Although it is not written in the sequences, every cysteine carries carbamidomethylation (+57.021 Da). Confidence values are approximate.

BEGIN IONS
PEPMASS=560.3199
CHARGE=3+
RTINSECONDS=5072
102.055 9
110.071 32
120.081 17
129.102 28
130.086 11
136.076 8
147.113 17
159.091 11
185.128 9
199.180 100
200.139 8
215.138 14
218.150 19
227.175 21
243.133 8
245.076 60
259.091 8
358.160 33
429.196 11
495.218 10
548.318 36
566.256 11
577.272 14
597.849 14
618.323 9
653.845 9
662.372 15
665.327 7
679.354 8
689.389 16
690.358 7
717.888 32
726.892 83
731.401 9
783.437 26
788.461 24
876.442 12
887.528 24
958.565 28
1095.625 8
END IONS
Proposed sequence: LIEEVHAVVTVRDAK
Conf.: 99%
Modifications: none
Theoretical neutral mass: 1677.9414 Da
Mass error: -2.1 ppm
Explained intensity: 77%
Backbone bonds with an ion: 11 of 14
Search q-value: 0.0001
Protein match: AP-2 complex subunit sigma (AP2S1, P53680)
Residues: 31-45
Measured neutral mass: 1677.938 Da
Residues the ladder does not order: T10-D13
Annotation:
imm E 102.055
imm H 110.071
y1-H2O 129.102
y1-NH3 130.086
y1 147.113
a2 199.180
y2-H2O 200.139
internal IE-CO 215.138
y2 218.150
b2 227.175
internal IE 243.133
internal EE 259.091
internal EEV 358.160
internal EEVH 495.218
y10++ 548.318
y11++ 597.849
y12++ 662.372
y6 689.389
y13-H2O++ 717.888
y13++ 726.892
b13++ 731.401
y14++ 783.437
y7 788.461
y8 887.528
y9 958.565
y10 1095.625

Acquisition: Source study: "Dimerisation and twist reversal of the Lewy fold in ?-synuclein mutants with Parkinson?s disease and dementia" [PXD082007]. The sample analysed here came from Homo sapiens. Sample details: material: brain; extract: sarkosyl-insoluble fraction; method: label-free LC-MS/MS, Q Exactive Plus. Protein cleavage by trypsin. For these spectra the fragmentation method was HCD.